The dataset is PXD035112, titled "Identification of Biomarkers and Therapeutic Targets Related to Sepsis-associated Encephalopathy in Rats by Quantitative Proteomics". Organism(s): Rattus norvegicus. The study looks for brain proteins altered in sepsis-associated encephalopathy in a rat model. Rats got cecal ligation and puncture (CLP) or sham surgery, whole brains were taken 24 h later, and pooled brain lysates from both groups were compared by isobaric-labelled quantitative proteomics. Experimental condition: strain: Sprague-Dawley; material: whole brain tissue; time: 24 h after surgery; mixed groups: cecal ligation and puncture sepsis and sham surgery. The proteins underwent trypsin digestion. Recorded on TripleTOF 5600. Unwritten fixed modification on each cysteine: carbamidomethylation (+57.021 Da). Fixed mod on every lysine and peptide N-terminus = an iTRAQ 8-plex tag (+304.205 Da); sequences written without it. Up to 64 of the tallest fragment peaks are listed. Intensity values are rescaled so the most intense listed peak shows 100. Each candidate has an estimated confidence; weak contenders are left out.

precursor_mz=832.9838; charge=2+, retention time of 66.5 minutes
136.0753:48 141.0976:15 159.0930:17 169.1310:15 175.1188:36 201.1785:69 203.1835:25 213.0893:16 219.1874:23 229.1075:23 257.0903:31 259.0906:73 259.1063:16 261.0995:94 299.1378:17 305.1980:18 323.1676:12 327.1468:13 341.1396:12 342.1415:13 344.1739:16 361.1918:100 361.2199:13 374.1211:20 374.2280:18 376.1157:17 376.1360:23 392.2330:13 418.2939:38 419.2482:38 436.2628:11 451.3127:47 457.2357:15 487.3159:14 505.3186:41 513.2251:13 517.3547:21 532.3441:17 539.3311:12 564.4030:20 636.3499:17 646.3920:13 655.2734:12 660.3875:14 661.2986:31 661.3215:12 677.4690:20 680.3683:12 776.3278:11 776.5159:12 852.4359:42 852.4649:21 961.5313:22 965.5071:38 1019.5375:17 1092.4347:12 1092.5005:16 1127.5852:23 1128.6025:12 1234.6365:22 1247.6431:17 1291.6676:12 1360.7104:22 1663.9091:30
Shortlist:
- ILDVEIIFNER | 0.60
- RSRLGVLFCPR | 0.10
Annotation (best match): 175.12 (y1); 1019.54 (y8); 1247.64 (y10); 418.29 (b1); 661.32 (y5-NH3)